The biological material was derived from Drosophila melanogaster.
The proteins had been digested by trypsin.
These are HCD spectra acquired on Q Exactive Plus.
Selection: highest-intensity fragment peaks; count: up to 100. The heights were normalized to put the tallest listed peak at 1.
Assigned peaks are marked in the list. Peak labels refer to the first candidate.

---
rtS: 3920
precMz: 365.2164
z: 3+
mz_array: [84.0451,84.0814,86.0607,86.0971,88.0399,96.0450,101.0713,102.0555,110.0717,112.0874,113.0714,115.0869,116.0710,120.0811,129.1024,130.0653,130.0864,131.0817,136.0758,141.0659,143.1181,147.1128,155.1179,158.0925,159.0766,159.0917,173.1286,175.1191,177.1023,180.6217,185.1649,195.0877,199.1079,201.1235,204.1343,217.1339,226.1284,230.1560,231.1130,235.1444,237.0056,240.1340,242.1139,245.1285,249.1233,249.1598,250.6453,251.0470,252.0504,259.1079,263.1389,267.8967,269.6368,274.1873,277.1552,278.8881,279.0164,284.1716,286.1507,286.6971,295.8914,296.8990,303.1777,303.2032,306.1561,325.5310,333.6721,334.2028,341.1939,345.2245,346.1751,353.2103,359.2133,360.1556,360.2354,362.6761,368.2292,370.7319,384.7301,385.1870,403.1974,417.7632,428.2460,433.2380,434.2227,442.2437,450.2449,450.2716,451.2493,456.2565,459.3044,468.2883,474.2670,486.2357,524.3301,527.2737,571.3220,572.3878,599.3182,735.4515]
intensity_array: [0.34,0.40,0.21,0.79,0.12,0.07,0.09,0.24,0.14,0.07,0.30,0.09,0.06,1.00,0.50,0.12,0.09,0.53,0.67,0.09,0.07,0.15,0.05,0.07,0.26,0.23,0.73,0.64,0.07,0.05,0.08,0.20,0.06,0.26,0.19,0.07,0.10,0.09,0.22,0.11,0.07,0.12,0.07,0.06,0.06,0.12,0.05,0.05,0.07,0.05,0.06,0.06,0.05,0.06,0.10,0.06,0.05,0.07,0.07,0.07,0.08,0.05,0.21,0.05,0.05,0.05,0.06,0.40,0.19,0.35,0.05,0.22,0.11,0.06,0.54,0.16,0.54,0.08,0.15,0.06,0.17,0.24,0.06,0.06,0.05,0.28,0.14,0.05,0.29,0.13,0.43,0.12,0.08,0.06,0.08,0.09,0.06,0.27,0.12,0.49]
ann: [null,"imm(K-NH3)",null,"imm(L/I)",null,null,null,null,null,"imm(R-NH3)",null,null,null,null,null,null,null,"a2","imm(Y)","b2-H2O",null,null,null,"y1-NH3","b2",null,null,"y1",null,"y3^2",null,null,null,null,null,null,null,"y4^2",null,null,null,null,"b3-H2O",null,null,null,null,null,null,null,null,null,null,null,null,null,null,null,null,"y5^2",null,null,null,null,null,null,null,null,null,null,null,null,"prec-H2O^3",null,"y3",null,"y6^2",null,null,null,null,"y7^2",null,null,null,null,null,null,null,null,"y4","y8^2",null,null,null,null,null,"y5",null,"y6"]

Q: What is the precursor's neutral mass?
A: M = (m/z − 1.00728) × 3 = 1092.627 Da.

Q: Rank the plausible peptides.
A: GTTVYLVGKR - confident, 99%